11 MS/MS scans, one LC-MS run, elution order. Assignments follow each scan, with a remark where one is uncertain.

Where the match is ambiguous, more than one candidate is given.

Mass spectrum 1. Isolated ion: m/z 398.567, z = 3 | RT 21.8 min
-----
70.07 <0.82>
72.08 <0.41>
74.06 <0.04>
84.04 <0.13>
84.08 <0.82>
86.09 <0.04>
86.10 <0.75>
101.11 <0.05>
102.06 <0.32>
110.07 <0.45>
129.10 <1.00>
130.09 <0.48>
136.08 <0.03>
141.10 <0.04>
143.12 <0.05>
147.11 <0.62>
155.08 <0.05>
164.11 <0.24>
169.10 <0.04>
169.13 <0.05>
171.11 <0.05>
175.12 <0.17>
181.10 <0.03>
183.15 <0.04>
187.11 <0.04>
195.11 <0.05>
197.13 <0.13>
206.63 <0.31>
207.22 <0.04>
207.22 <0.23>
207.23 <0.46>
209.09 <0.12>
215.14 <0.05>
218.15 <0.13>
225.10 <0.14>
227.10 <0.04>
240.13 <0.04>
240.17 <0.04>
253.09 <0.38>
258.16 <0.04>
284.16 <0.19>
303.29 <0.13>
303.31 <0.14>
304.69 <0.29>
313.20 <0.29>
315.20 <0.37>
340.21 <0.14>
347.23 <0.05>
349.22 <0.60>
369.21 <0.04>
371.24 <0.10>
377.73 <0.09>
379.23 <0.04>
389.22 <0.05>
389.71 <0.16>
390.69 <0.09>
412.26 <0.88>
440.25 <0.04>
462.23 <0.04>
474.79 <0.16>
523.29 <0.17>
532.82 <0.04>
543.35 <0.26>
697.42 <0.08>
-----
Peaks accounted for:
70.07  Imm-P
74.06  y1^2+
84.04  Imm-E-H2O
84.08  Imm-K-NH3
86.10  Imm-L/I
101.11  a1
102.06  Imm-E
129.10  b2^2+
130.09  y1-NH3
141.10  internal PA-CO
143.12  internal GL-CO
147.11  y1
155.08  internal PG
169.10  internal PA
171.11  internal GL
195.11  internal PP
206.63  y4^2+
209.09  internal EP-H2O
218.15  y2
227.10  internal EP
240.17  b2-NH3
315.20  y3
369.21  b3-NH3
412.26  y4
440.25  b8^2+
523.29  b5-NH3
Proposed sequence: KKEPGLEPPAK (confidence 98%)
Calculated mass: 1192.6816 Da | Intensity explained: 55% | Bonds covered: 5 of 10 | From protein: Origin recognition complex subunit 6 (Orc6, Q9WUJ8)

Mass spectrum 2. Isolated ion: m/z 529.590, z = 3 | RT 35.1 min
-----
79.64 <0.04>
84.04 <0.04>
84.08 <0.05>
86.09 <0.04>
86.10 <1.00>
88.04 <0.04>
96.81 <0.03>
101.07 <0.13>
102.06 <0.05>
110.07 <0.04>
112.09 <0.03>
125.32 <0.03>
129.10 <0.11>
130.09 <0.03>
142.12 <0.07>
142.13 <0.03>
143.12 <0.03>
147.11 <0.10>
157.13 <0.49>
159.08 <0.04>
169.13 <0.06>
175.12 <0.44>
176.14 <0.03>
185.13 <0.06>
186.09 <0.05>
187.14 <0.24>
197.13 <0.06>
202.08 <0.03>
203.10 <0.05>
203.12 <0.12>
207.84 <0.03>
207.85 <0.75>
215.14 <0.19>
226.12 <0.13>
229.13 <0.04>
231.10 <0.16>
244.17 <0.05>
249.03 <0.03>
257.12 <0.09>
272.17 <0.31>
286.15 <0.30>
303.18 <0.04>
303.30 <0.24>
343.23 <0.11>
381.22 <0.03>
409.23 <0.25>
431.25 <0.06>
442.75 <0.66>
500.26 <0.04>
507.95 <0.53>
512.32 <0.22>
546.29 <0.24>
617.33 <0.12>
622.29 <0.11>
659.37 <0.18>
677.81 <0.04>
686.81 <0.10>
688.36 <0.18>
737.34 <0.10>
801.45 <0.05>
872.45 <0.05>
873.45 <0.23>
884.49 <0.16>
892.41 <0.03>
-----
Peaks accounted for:
84.04  Imm-E-H2O
86.10  Imm-L/I
88.04  Imm-D
101.07  Imm-Q
102.06  Imm-E
110.07  Imm-H
112.09  Imm-R-NH3
175.12  y1
187.14  a2
197.13  b2-H2O
203.10  internal TE-CO
215.14  b2
226.12  internal PQ
231.10  internal TE
272.17  y2
409.23  y3
442.75  y7^2+
500.26  y8^2+
546.29  y4
622.29  y10^2+
659.37  y5
677.81  y11-H2O^2+
686.81  y11^2+
737.34  y12^2+
884.49  y7
Proposed sequence: LTEEDDPQIHHPR (confidence 99%)
Calculated mass: 1585.7485 Da | Intensity explained: 51% | Bonds covered: 10 of 12 | From protein: Ankyrin repeat domain 12 (Ankrd12, G5E893)

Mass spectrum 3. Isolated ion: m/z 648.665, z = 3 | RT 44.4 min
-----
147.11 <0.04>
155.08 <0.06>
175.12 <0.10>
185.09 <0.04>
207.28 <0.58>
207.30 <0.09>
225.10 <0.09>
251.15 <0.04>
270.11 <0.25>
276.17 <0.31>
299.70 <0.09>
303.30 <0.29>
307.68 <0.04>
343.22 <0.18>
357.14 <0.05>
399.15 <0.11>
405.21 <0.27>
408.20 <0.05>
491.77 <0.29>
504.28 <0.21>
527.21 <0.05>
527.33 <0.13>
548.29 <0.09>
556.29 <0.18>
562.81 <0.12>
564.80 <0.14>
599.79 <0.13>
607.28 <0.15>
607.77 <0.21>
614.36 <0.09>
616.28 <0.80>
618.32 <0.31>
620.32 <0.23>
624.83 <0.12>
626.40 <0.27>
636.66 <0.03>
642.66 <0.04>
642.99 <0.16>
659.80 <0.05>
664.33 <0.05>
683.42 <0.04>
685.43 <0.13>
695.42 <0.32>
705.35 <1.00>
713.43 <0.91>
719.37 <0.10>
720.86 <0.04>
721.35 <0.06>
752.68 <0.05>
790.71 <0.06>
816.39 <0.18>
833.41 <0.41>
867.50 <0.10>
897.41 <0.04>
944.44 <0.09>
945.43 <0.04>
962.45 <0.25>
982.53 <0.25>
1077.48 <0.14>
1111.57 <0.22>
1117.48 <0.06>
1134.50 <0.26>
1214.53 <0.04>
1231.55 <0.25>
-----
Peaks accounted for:
155.08  internal PG
175.12  y1
185.09  internal SP
270.11  internal PGD
276.17  y2
357.14  internal SPGD
399.15  internal PGDE
405.21  y3
408.20  y7-H2O^2+
491.77  b9^2+
504.28  y4
527.21  internal PGDEQ
527.33  b4
556.29  b10^2+
607.28  y11-H2O^2+
607.77  y11-NH3^2+
616.28  y11^2+
618.32  y5
620.32  b11^2+
626.40  b5
642.66  prec-H2O^3+
642.99  prec-NH3^3+
659.80  y12^2+
685.43  a6
695.42  b6-H2O
705.35  y6
713.43  b6
720.86  b13^2+
721.35  b13^2+ isotope
816.39  y7-NH3
833.41  y7
867.50  b8
944.44  y8-H2O
945.43  y8-NH3
962.45  y8
982.53  b9
1077.48  y9
1111.57  b10
1117.48  y10-NH3
1134.50  y10
1214.53  y11-NH3
1231.55  y11
Proposed sequence: RKLEVSPGDEQSNVETR (confidence 99%)
Calculated mass: 1942.9708 Da | Intensity explained: 78% | Bonds covered: 13 of 16 | From protein: Guanine nucleotide-binding protein-like 3 (Gnl3, Q8CI11)

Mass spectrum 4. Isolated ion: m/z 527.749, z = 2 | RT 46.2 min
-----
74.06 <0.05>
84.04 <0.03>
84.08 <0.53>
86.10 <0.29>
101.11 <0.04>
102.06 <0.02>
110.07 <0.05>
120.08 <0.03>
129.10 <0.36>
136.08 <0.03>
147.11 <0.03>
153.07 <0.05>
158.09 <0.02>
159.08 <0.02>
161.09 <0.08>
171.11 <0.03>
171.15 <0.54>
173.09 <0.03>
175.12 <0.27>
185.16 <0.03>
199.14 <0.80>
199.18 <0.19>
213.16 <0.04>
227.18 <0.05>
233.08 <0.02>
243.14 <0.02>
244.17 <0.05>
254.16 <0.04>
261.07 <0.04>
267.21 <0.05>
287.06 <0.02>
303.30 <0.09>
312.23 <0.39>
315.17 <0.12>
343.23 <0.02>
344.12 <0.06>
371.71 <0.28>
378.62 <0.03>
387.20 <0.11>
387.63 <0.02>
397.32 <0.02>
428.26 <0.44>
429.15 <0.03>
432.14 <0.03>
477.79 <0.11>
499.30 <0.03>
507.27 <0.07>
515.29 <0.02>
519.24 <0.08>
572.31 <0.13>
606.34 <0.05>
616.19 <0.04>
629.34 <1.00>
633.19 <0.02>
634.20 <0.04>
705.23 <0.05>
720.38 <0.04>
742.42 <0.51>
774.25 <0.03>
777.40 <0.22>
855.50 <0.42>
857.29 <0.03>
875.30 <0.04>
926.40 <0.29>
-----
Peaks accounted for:
84.08  Imm-K-NH3
101.11  a1
120.08  Imm-F
158.09  y1-NH3
175.12  y1
261.07  b2-NH3
432.14  b4-NH3
507.27  y4
519.24  prec-NH3^2+
606.34  y5
720.38  y6
777.40  y7
926.40  y8
Proposed sequence: KC[Methylthio]GNVNFAR (confidence 90%)
Calculated mass: 1053.4848 Da | Intensity explained: 20% | Bonds covered: 6 of 8 | From protein: Zinc finger Ran-binding domain-containing protein 2 (Zranb2, Q9R020)

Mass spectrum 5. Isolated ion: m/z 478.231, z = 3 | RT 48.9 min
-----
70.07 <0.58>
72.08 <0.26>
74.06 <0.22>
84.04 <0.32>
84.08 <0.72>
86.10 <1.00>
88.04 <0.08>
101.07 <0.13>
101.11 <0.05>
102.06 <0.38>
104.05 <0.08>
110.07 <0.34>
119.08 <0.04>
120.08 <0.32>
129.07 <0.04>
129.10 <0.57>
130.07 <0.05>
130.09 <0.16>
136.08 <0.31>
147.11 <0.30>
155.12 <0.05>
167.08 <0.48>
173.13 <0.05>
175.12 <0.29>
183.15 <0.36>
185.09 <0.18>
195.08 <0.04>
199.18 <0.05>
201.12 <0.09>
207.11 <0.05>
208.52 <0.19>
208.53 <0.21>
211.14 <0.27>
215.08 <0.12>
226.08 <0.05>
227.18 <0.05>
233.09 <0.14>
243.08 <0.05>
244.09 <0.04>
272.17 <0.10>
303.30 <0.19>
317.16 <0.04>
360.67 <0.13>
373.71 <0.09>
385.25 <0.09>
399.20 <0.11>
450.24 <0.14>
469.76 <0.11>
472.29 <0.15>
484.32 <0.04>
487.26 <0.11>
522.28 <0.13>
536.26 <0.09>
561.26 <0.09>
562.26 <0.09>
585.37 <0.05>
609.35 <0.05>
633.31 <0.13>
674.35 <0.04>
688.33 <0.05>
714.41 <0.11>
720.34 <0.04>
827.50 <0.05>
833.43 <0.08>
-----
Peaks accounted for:
70.07  Imm-P
74.06  y1^2+
84.04  Imm-E-H2O
84.08  Imm-K-NH3
86.10  Imm-L/I
88.04  Imm-D
101.11  Imm-K
102.06  a1
104.05  Imm-M
110.07  Imm-H
129.10  y1-H2O
130.09  y1-NH3
147.11  y1
233.09  a2
243.08  b2-H2O
317.16  y5^2+
360.67  y6^2+
399.20  y3
522.28  y9^2+
536.26  y4
633.31  y5
720.34  y6
833.43  y7
Proposed sequence: EMEPLLSPHHDK (confidence 90%)
Calculated mass: 1431.6816 Da | Intensity explained: 52% | Bonds covered: 7 of 11 | From protein: Histone-lysine N-methyltransferase SETD2 (Setd2, E9Q5F9)

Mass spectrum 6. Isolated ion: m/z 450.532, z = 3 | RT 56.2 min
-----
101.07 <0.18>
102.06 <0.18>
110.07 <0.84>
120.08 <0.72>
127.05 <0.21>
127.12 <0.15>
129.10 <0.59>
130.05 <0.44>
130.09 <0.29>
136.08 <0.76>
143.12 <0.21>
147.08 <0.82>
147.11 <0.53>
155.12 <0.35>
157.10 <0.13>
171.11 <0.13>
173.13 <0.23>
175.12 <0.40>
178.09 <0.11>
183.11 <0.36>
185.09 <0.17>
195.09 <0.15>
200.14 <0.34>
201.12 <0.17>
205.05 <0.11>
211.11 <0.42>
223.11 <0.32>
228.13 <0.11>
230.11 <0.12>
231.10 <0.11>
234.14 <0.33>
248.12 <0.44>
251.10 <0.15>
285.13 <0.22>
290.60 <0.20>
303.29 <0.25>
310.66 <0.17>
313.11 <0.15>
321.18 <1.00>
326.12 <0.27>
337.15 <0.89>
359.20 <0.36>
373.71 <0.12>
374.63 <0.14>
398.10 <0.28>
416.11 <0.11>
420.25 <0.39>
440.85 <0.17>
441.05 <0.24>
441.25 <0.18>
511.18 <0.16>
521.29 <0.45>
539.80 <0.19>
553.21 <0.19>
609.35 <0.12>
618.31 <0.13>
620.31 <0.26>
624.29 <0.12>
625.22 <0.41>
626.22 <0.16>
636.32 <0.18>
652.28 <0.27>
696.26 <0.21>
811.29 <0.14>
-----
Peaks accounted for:
102.06  a1
110.07  Imm-H
129.10  y1-H2O
130.09  y1-NH3
147.11  y1
234.14  y2
313.11  b5-H2O^2+
321.18  y3
398.10  b3-H2O
416.11  b3
420.25  y4
511.18  b4-H2O
521.29  y5
618.31  y6-H2O
625.22  b5-H2O
636.32  y6
696.26  b6-H2O
811.29  b7-H2O
Proposed sequence: EC[Methylthio]HLNADTVSSK (confidence 99%)
Calculated mass: 1348.5751 Da | Intensity explained: 34% | Bonds covered: 7 of 11 | From protein: AP-2 complex subunit beta (Ap2b1, Q9DBG3)

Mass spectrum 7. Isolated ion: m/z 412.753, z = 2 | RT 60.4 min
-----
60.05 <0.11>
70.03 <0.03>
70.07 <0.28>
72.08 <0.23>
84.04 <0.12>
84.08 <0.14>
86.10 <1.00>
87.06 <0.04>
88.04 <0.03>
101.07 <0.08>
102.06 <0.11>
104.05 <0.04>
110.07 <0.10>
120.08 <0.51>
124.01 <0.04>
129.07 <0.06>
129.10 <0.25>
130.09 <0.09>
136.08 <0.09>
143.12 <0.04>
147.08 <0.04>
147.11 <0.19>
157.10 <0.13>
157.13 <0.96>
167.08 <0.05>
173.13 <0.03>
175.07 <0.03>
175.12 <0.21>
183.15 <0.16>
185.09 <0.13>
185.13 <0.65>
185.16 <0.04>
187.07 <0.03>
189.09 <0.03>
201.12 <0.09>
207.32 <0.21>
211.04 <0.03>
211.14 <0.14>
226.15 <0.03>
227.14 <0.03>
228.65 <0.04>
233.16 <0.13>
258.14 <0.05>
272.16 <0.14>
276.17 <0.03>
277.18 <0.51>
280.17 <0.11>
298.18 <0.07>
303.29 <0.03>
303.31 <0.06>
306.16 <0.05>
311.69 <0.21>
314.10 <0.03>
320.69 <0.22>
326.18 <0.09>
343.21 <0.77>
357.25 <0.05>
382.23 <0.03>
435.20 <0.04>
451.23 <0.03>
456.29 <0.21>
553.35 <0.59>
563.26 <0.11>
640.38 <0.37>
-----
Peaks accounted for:
60.05  Imm-S
70.07  Imm-P
86.10  Imm-L/I
157.10  internal SP-CO
157.13  a2
167.08  internal SP-H2O
173.13  internal LS-CO
175.12  y1
183.15  internal PL-CO
185.09  internal SP
185.13  b2
201.12  internal LS
211.14  internal PL
228.65  y4^2+
272.16  b3
277.18  y5^2+
280.17  internal LSP-H2O
298.18  internal LSP
311.69  y6-H2O^2+
320.69  y6^2+
326.18  y3-NH3
343.21  y3
456.29  y4
553.35  y5
640.38  y6
Proposed sequence: ALSPLPAR (confidence 95%)
Calculated mass: 823.4916 Da | Intensity explained: 69% | Bonds covered: 5 of 7 | From protein: Pleckstrin homology-like domain family B member 1 (Phldb1, Q6PDH0)

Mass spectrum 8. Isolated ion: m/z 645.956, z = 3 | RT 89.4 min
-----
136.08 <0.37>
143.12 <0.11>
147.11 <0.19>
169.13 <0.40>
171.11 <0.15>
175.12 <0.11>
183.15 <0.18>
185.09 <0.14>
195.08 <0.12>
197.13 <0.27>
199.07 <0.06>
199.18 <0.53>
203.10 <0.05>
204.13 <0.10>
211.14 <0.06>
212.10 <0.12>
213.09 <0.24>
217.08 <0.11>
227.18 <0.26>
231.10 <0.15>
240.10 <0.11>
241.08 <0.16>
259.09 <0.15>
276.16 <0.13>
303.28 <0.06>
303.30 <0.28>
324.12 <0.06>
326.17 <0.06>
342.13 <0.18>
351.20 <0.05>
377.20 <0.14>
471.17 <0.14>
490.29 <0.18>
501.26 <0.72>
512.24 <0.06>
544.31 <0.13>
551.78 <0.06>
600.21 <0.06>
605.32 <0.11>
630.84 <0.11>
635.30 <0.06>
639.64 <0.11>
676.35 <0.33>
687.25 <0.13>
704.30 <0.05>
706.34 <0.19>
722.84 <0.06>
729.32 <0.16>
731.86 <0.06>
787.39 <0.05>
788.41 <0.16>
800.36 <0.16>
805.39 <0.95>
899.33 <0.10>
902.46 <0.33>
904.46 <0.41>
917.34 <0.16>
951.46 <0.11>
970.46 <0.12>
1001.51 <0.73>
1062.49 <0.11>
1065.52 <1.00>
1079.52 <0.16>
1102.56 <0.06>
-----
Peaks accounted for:
147.11  y1
169.13  internal PV-CO
197.13  internal PV
199.07  internal ES-H2O
203.10  a2
213.09  b2-H2O
217.08  internal ES
231.10  b2
241.08  internal EE-H2O
259.09  internal EE
276.16  y2
326.17  internal PVE
342.13  b3-H2O
377.20  y3
471.17  b4-H2O
490.29  y4
501.26  y9^2+
512.24  internal PVEAD
551.78  y10^2+
600.21  b5-H2O
605.32  y5
676.35  y6
687.25  b6-H2O
787.39  y7-H2O
805.39  y7
904.46  y8
917.34  b8-H2O
1001.51  y9
1102.56  y10
Proposed sequence: ETEEESETPVEADLTEK (confidence 99%)
Calculated mass: 1934.8480 Da | Intensity explained: 52% | Bonds covered: 11 of 16 | From protein: Metastasis-associated protein MTA3 (Mta3, Q924K8)

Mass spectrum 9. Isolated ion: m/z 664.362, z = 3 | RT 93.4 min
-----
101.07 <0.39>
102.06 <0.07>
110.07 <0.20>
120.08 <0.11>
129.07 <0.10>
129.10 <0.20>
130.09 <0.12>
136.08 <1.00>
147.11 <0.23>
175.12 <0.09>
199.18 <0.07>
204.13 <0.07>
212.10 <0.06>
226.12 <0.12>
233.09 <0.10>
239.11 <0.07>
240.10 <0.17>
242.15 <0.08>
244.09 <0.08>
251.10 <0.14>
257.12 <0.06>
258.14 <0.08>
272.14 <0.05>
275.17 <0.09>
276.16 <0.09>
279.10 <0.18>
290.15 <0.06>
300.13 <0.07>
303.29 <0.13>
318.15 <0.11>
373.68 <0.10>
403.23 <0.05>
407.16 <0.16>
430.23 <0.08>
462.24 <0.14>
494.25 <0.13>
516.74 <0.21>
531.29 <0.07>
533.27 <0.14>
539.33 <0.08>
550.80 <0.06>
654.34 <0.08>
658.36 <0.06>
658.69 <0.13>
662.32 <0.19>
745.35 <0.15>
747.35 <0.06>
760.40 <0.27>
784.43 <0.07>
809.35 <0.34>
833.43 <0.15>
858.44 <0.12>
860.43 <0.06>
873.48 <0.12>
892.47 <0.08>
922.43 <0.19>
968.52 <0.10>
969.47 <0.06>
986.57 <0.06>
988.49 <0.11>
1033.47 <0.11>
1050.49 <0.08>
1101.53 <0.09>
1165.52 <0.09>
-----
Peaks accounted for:
101.07  a1
102.06  Imm-E
110.07  Imm-H
129.10  y1-H2O
130.09  y1-NH3
147.11  y1
204.13  y2
239.11  b2-H2O
240.10  b2-NH3
257.12  b2
258.14  y3-NH3
275.17  y3
373.68  b6-H2O^2+
403.23  y4
430.23  b7-H2O^2+
494.25  b8-H2O^2+
531.29  y5
550.80  b9-H2O^2+
658.36  prec-H2O^3+
658.69  prec-NH3^3+
747.35  b6-NH3
760.40  y7
860.43  b7-NH3
873.48  y8
986.57  y9
988.49  b8-NH3
Proposed sequence: QQEQLHLQLLTQQQAGK (confidence 99%)
Calculated mass: 1990.0596 Da | Intensity explained: 37% | Bonds covered: 9 of 16 | From protein: Forkhead box protein P4 (Foxp4, Q9DBY0)
Further peaks fit a co-eluting peptide: YDQLM[Oxidation]EAWEK (2+, m/z 664.80): y2 276.16, b2 279.10, b3 407.16, y3 462.24, y4 533.27, y5 662.32, y6 809.35, y7 922.43, y8 1050.49, y9 1165.52

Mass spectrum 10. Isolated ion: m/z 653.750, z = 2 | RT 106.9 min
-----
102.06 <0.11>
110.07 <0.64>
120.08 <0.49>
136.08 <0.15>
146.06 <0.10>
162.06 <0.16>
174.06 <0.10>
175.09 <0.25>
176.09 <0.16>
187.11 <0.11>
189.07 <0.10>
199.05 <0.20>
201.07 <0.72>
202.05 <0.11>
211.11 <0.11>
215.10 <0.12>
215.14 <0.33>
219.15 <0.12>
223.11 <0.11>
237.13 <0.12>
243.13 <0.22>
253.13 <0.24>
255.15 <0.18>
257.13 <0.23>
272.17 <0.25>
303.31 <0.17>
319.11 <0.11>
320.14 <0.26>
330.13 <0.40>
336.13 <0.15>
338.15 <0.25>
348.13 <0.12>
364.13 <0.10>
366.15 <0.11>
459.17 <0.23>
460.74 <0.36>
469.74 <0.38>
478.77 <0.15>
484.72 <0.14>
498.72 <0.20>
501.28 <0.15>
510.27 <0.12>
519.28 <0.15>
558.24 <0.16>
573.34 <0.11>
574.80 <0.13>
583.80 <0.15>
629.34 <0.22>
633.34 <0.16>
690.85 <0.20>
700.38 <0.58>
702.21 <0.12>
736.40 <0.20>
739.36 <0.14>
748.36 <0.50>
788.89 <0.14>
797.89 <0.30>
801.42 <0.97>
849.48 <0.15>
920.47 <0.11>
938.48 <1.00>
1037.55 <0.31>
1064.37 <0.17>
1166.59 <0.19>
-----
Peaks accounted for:
102.06  Imm-E
120.08  Imm-F
215.14  a2
243.13  b2
702.21  y5
1064.37  y8
Proposed sequence: LENTFC[Methylthio]C[Methylthio]QEK (confidence 60%)

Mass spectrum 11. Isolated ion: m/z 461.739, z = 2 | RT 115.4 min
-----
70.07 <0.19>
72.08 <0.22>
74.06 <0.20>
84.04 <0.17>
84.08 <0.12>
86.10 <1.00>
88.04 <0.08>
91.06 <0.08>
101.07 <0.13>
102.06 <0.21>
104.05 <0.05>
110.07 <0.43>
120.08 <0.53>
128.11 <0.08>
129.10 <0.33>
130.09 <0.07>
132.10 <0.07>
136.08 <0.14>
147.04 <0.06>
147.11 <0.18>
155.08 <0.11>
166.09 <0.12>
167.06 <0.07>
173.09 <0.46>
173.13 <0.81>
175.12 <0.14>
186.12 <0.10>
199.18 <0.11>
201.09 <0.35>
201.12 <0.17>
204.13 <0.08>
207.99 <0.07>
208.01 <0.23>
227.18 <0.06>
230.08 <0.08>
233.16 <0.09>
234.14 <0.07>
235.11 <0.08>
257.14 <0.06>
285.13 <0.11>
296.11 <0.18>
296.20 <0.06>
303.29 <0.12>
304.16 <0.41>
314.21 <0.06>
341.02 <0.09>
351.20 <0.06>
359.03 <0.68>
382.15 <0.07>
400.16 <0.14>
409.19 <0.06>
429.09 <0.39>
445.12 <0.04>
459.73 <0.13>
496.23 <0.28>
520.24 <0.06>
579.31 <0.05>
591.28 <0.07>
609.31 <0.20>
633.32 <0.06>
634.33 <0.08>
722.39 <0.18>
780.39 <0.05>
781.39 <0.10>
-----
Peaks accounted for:
84.04  Imm-E-H2O
84.08  Imm-K-NH3
86.10  Imm-L/I
102.06  Imm-E
129.10  y1-H2O
130.09  y1-NH3
147.11  y1
173.09  a2
201.09  b2
296.11  y2
296.20  internal IIS-H2O
314.21  internal IIS
409.19  y3
496.23  y4
609.31  y5
722.39  y6
Proposed sequence: AEIISLC[Methylthio]K (confidence 99%)
Calculated mass: 921.4664 Da | Intensity explained: 35% | Bonds covered: 6 of 7 | From protein: Serrate RNA effector molecule homolog (Srrt, Q99MR6)

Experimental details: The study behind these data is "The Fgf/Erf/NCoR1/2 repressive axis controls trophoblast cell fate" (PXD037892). Taxonomy: Mus musculus. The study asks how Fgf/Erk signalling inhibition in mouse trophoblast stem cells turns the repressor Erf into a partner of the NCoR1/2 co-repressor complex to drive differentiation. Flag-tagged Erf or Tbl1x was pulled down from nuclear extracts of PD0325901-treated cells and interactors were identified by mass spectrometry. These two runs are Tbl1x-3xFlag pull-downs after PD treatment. Anti-FLAG M2 co-immunoprecipitation from nuclear extracts of Tbl1x-3xFlag trophoblast stem cells; on-bead trypsin/LysC digestion; nano RSLC coupled to Orbitrap Fusion Lumos or Q Exactive HF. Sample details: strain: TSGFP trophoblast stem cell line; material: trophoblast stem cells; genotype: Tbl1x-3xFlag overexpression; treatment: PD0325901; dose: 3 µM; extract: anti-FLAG co-immunoprecipitation of nuclear extract, on-bead digest; method: Q Exactive HF. Protease: trypsin. Fragmentation mode: HCD.